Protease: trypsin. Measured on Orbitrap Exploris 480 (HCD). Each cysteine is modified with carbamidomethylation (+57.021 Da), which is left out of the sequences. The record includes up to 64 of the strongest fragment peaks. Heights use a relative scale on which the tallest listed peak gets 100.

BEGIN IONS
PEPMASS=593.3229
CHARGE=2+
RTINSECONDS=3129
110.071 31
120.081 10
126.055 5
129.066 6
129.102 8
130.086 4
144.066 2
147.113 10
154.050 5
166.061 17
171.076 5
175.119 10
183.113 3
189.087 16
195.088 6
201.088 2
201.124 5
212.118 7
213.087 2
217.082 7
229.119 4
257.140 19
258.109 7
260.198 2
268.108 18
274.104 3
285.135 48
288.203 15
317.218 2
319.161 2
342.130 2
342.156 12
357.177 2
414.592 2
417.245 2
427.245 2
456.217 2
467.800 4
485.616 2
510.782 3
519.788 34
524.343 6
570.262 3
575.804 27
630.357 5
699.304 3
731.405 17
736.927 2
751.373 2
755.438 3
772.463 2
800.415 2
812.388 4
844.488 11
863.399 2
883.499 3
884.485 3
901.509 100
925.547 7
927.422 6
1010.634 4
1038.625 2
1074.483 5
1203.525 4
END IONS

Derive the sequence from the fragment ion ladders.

Precursor (2+) at m/z 593.3229: neutral mass 1184.631 Da.

y ladder (C-terminus first), start = water + proton (19.018):
y1 175.119: +156.101 = R
y2 288.203: +113.084 = L/I
y3 417.245: +129.042 = E
y5 630.357: +213.112 = possibly G + R, or N + V (order not shown)
y6 731.405: +101.048 = T
y7 844.488: +113.083 = L/I
y8 901.509: +57.021 = G
Mass difference, last y ion to MH+: 284.13 = possibly F + H (order not shown)

Starting from a proton (1.007), the b series reads from the N-terminus:
b2 285.135: +284.128 = possibly F + H (order not shown)
b3 342.156: +57.021 = G

Putting the steps together: [gap 284.128]GLT[gap 213.112]ELR. This is not a full sequence. L is written for L/I.

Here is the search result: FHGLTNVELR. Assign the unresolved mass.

FH accounts for the 284.128 gap (calc. 284.127).
NV accounts for the 213.112 gap (calc. 213.111).
Whole peptide: calculated 1184.630 Da, measured 1184.631.

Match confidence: 99%
Labelled peaks: 110.071 (immonium H); 120.081 (immonium F); 175.119 (y1); 195.088 (internal HG); 201.124 (internal VE-CO); 229.119 (internal VE); 257.140 (a2); 285.135 (b2); 288.203 (y2); 342.156 (b3); 417.245 (y3); 510.782 (y9-H2O++); 519.788 (y9++); 630.357 (y5); 731.405 (y6); 844.488 (y7); 883.499 (y8-H2O); 884.485 (y8-NH3); 901.509 (y8)
Probable co-eluting peptide: SEGAEVEFDLENHGDK/3 at m/z 592.60, with 147.113 (y1); 217.082 (b2); 274.104 (b3); 319.161 (y3); 456.217 (y4); 570.262 (y5); 699.304 (y6); 812.388 (y7); 927.422 (y8); 1074.483 (y9); 1203.525 (y10)